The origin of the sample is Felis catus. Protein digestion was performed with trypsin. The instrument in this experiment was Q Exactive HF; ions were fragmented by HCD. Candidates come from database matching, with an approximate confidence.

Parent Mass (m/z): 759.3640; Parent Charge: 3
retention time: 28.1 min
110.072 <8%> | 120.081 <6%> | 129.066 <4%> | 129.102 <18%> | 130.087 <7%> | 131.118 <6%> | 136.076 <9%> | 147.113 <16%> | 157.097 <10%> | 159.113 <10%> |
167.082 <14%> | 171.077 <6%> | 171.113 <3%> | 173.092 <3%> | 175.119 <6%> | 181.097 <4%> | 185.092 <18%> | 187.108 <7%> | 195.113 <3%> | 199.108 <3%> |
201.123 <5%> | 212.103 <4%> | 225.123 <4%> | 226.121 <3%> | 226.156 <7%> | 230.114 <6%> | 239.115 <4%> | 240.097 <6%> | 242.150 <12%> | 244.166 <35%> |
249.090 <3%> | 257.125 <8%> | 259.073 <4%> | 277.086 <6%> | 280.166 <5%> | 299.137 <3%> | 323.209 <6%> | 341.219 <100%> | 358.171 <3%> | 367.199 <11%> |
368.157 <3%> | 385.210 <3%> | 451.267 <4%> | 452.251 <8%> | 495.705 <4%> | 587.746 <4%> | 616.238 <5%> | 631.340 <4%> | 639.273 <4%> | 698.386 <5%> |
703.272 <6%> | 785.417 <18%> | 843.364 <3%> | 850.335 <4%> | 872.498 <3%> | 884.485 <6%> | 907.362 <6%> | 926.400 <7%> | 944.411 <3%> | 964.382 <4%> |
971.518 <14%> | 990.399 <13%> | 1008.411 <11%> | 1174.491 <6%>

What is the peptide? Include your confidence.
M(+15.99)ETTHSFGTPSISVSTQQPPK
Probability correct: 99%

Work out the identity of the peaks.
147.113 is y1, 244.166 is y2, 341.219 is y3, 171.113 is y3^2, 698.386 is y6, 785.417 is y7, 884.485 is y8, 971.518 is y9, 277.086 is b2, 616.238 is b5, 703.272 is b6, 850.335 is b7, 907.362 is b8, 1008.411 is b9, 129.102 is y1-H2O, 130.087 is y1-NH3, 226.156 is y2-H2O, 323.209 is y3-H2O, 451.267 is y4-H2O, 452.251 is y4-NH3, 259.073 is b2-H2O, 639.273 is b6-CH4SO, 843.364 is b8-CH4SO, 944.411 is b9-CH4SO, 990.399 is b9-H2O, 495.705 is b9-H2O^2, 1174.491 is b11-H2O, 587.746 is b11-H2O^2, 249.090 is a2, 157.097 is PS-CO internal, 159.113 is SV-CO internal, 167.082 is PS-H2O internal, 181.097 is TP-H2O internal, 185.092 is PS internal, 187.108 is SV internal, 195.113 is PP internal, 199.108 is TP internal, 201.123 is SI internal, 212.103 is TQ-H2O internal, 226.121 is QP internal, 230.114 is TQ internal, 239.115 is TH internal, 257.125 is QQ internal, 358.171 is TQQ internal, 385.210 is PSIS internal, 110.072 is Imm-H, 120.081 is Imm-F

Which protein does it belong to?
LIM zinc-binding domain-containing protein (LPP, A0ABI8AAJ6), residues 46 to 66.